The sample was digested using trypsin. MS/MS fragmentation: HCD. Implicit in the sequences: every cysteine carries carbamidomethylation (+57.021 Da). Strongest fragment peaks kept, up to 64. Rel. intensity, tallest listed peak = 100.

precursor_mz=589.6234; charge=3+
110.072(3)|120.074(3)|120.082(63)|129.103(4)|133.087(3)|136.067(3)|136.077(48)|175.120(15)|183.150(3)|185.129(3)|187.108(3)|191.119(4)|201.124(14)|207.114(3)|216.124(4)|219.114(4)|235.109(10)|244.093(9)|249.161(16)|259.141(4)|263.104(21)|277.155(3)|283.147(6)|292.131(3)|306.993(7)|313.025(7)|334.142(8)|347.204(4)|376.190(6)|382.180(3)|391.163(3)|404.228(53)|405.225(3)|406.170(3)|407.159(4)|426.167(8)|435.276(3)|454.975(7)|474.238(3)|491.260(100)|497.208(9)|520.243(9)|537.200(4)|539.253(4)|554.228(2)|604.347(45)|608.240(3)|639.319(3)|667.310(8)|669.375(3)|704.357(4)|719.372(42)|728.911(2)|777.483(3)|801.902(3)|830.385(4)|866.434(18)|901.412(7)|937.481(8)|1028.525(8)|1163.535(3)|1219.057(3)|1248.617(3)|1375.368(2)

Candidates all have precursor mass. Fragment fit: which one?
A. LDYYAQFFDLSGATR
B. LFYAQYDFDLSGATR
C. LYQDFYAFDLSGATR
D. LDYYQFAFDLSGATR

The answer is C.

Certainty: 99%
Fragment ions:
| m/z | ion |
|---|---|
| 175.12 | y1 |
| 347.20 | y3 |
| 404.23 | y4 |
| 491.26 | y5 |
| 604.35 | y6 |
| 719.37 | y7 |
| 866.43 | y8 |
| 937.48 | y9 |
| 277.16 | b2 |
| 520.24 | b4 |
| 667.31 | b5 |
| 830.39 | b6 |
| 901.41 | b7 |
| 474.24 | y5-NH3 |
| 259.14 | b2-H2O |
| 249.16 | a2 |
| 639.32 | a5 |
| 191.12 | int. AF-CO |
| 201.12 | int. LS |
| 207.11 | int. YA-CO |
| 219.11 | int. AF |
| 235.11 | int. YA |
| 244.09 | int. QD |
| 263.10 | int. DF |
| 292.13 | int. YQ |
| 334.14 | int. AFD |
| 376.19 | int. FDL |
| 382.18 | int. FYA |
| 391.16 | int. QDF |
| 407.16 | int. YQD |
| 426.17 | int. DFY |
| 497.21 | int. DFYA |
| 554.23 | int. YQDF |
| 120.08 | immonium F |
| 136.08 | immonium Y |